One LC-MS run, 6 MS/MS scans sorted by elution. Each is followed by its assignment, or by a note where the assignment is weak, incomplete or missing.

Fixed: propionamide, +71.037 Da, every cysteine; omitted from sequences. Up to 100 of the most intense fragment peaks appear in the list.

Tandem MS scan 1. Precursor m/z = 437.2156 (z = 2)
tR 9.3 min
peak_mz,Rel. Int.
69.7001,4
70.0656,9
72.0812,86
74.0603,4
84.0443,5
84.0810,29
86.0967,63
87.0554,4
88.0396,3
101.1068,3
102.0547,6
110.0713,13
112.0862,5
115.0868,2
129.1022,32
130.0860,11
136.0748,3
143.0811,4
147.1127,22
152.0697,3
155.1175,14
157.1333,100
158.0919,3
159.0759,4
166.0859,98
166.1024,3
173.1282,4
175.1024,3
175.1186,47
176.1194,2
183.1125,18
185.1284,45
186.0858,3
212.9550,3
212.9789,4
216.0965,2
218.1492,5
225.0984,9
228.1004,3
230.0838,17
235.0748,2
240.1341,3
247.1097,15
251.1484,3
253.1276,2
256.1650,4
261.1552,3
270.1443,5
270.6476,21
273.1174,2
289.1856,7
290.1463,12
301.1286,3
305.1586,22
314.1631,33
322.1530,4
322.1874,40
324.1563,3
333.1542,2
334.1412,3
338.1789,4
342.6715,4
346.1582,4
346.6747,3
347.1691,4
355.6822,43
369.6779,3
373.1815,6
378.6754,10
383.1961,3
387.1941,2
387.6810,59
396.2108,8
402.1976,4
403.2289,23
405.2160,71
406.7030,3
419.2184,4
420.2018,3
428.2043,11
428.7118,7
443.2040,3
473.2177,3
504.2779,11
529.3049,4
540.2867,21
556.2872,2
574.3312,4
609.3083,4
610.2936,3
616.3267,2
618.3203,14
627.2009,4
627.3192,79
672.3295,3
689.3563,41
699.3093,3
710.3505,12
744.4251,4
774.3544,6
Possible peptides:
1. VM(ox)SHIDR - 99%
Fragment assignments: 72.0812 -> immonium V, 86.0967 -> immonium L/I, 88.0396 -> immonium D, 110.0713 -> immonium H, 112.0862 -> immonium R-NH3, 158.0919 -> y1-NH3, 175.1186 -> y1, 183.1125 -> b2-CH4SO, 247.1097 -> b2, 270.1443 -> b3-CH4SO, 270.6476 -> y4^2+, 273.1174 -> y2-NH3, 290.1463 -> y2, 305.1586 -> y5-H2O^2+, 314.1631 -> y5^2+, 334.1412 -> b3, 338.1789 -> SHI internal, 355.6822 -> y6-CH4SO^2+, 378.6754 -> y6-H2O^2+, 387.6810 -> y6^2+, 403.2289 -> y3, 405.2160 -> prec-CH4SO^2+, 540.2867 -> y4, 609.3083 -> y5-H2O, 610.2936 -> y5-NH3, 627.3192 -> y5, 699.3093 -> b6, 774.3544 -> y6

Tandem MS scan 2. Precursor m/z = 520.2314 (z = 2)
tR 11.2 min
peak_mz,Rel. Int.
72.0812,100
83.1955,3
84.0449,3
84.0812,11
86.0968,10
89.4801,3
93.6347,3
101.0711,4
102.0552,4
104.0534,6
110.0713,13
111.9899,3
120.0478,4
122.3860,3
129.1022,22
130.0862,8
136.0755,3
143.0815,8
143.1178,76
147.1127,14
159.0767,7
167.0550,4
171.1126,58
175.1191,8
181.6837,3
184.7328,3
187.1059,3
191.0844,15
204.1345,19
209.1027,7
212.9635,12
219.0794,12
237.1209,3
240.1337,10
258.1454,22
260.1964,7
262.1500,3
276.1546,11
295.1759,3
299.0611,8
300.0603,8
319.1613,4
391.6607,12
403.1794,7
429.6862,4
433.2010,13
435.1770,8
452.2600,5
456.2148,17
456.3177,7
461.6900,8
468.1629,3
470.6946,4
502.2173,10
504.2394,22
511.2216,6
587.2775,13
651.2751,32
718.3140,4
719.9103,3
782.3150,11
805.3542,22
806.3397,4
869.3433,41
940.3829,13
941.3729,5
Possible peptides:
1. VASMM(ox)ANN(deam)GK - 98%
Fragment assignments: 72.0812 -> immonium V, 84.0812 -> immonium K-NH3, 104.0534 -> immonium M, 129.1022 -> y1-H2O, 130.0862 -> y1-NH3, 143.1178 -> a2, 147.1127 -> y1, 159.0767 -> AS internal, 171.1126 -> b2, 187.1059 -> y2-NH3, 191.0844 -> SM-CO internal, 204.1345 -> y2, 219.0794 -> SM internal, 240.1337 -> b3-H2O, 258.1454 -> b3, 319.1613 -> y3, 391.6607 -> y7^2+, 403.1794 -> y8-CH4SO^2+, 433.2010 -> y4, 435.1770 -> y8^2+, 461.6900 -> y9-H2O^2+, 470.6946 -> y9^2+, 504.2394 -> y5, 511.2216 -> prec-H2O^2+, 587.2775 -> y6-CH4SO, 651.2751 -> y6, 718.3140 -> y7-CH4SO, 782.3150 -> y7, 805.3542 -> y8-CH4SO, 869.3433 -> y8, 940.3829 -> y9

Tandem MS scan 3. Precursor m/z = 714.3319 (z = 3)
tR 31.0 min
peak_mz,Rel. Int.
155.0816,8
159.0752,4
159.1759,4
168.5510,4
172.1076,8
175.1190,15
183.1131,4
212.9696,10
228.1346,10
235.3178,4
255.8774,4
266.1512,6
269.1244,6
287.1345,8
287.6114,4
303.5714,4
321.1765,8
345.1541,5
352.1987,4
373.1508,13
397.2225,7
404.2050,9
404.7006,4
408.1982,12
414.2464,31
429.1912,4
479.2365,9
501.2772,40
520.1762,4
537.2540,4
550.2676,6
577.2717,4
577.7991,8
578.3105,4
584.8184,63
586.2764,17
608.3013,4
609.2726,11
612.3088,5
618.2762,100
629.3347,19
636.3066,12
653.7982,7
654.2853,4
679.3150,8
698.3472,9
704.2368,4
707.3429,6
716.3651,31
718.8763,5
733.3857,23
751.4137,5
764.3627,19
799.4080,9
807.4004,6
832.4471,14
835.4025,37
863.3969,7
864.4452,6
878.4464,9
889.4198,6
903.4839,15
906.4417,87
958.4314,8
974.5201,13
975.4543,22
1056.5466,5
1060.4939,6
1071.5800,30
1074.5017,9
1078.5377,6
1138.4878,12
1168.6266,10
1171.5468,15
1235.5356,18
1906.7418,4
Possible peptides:
1. GAVEAAHQAAPGW(diox)M(ox)SQSPAAR - 85%
Fragment assignments: 155.0816 -> PG internal, 175.1190 -> y1, 228.1346 -> b3, 373.1508 -> PGW(diox) internal, 397.2225 -> y4-NH3, 408.1982 -> AAHQ internal, 414.2464 -> y4, 501.2772 -> y5, 586.2764 -> y11-CH4SO^2+, 609.2726 -> y11-H2O^2+, 612.3088 -> y6-NH3, 618.2762 -> y11^2+, 629.3347 -> y6, 636.3066 -> b7, 653.7982 -> y12^2+, 698.3472 -> y7-H2O, 716.3651 -> y7, 764.3627 -> b8, 799.4080 -> y8-CH4SO, 835.4025 -> b9, 863.3969 -> y8, 878.4464 -> a10, 889.4198 -> b10-NH3, 906.4417 -> b10, 1138.4878 -> y10, 1171.5468 -> y11-CH4SO, 1235.5356 -> y11

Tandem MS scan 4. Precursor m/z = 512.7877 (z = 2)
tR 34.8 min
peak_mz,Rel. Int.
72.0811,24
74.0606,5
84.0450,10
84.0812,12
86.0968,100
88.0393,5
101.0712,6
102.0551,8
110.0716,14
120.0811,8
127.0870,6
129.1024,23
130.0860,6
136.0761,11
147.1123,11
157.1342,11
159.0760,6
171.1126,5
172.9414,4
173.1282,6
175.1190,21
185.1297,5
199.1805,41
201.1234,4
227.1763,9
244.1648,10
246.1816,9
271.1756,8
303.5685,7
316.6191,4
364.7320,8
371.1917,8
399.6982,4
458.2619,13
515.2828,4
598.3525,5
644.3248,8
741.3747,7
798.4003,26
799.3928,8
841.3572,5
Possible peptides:
1. ILGPGEPDVK - 99%
Fragment assignments: 72.0811 -> immonium V, 84.0450 -> immonium E-H2O, 84.0812 -> immonium K-NH3, 86.0968 -> immonium L/I, 88.0393 -> immonium D, 102.0551 -> immonium E, 129.1024 -> y1-H2O, 130.0860 -> y1-NH3, 147.1123 -> y1, 171.1126 -> LG internal, 199.1805 -> a2, 227.1763 -> b2, 246.1816 -> y2, 371.1917 -> y7^2+, 399.6982 -> y8^2+, 458.2619 -> y4, 644.3248 -> y6, 741.3747 -> y7, 798.4003 -> y8

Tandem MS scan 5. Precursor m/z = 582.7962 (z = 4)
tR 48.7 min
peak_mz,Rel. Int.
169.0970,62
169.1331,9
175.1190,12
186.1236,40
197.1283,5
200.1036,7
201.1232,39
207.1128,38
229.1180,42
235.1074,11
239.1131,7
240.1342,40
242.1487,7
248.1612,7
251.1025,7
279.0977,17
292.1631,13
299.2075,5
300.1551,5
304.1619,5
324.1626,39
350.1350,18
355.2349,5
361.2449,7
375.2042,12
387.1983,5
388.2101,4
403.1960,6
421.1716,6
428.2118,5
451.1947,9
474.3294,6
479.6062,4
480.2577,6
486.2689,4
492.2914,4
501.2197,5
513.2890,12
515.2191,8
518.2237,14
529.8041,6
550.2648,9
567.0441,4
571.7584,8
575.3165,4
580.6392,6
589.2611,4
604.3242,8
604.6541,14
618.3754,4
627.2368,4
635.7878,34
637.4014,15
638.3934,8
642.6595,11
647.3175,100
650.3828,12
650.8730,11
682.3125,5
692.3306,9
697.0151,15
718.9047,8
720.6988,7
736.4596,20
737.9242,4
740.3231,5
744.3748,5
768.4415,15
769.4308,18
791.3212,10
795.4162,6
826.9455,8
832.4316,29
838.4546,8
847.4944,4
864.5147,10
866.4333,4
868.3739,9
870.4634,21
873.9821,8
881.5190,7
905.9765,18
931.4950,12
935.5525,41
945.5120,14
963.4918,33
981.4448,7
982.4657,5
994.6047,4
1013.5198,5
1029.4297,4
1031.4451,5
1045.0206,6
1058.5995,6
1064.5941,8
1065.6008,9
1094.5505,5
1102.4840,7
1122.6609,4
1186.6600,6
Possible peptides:
1. PAAYDASDTHLQILGKPVM(ox)ER - 99%
Fragment assignments: 169.0970 -> b2, 169.1331 -> PV-CO internal, 175.1190 -> y1, 186.1236 -> GK internal, 197.1283 -> PV internal, 207.1128 -> AY-CO internal, 235.1074 -> AY internal, 239.1131 -> TH internal, 240.1342 -> b3, 242.1487 -> LQ internal, 251.1025 -> YD-CO internal, 279.0977 -> YD internal, 292.1631 -> y5-CH4SO^2+, 299.2075 -> LGK internal, 304.1619 -> y2, 324.1626 -> y5^2+, 350.1350 -> AYD internal, 355.2349 -> LQI internal, 375.2042 -> a4, 387.1983 -> y3-CH4SO, 388.2101 -> y6^2+, 403.1960 -> b4, 421.1716 -> AAYD internal, 451.1947 -> y3, 479.6062 -> y12^3+, 480.2577 -> THLQ internal, 486.2689 -> y4-CH4SO, 492.2914 -> HLQI internal, 513.2890 -> y13^3+, 515.2191 -> b10^2+, 518.2237 -> b5, 529.8041 -> y9^2+, 550.2648 -> y4, 571.7584 -> b11^2+, 580.6392 -> y15^3+, 589.2611 -> b6, 604.3242 -> y16^3+, 604.6541 -> y16^3+ isotope, 635.7878 -> b12^2+, 642.6595 -> y17^3+, 647.3175 -> y5, 692.3306 -> b13^2+, 697.0151 -> y18^3+, 718.9047 -> y12^2+, 720.6988 -> y19^3+, 744.3748 -> y20^3+, 769.4308 -> y13^2+, 791.3212 -> b8, 826.9455 -> y14^2+, 832.4316 -> y7, 838.4546 -> y15-CH4SO^2+, 870.4634 -> y15^2+, 873.9821 -> y16-CH4SO^2+, 881.5190 -> y8-CH4SO, 905.9765 -> y16^2+, 931.4950 -> y17-CH4SO^2+, 945.5120 -> y8, 963.4918 -> y17^2+, 994.6047 -> y9-CH4SO, 1029.4297 -> b10, 1045.0206 -> y18^2+, 1058.5995 -> y9, 1122.6609 -> y10-CH4SO, 1186.6600 -> y10

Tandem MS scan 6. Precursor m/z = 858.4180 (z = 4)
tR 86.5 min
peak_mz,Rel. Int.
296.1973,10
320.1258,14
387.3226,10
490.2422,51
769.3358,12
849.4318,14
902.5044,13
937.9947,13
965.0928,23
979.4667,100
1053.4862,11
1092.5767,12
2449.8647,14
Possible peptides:
1. GFDPVSTVVHELTFQAM(ox)AYDLLPIENDTYK picked at isotope +1 - 50%
Fragment assignments: 320.1258 -> b3, 490.2422 -> y8^2+, 769.3358 -> y6, 979.4667 -> y8, 1092.5767 -> y9

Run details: The material is from Bos taurus. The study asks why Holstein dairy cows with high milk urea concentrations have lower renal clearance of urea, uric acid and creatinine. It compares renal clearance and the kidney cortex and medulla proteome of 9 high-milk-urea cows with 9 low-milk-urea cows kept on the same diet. Sample conditions: strain: German Holstein; material: kidney cortex and medulla; medium: total mixed ration, 15% crude protein. The proteins underwent trypsin digestion. For these measurements the instrument was Q Exactive HF.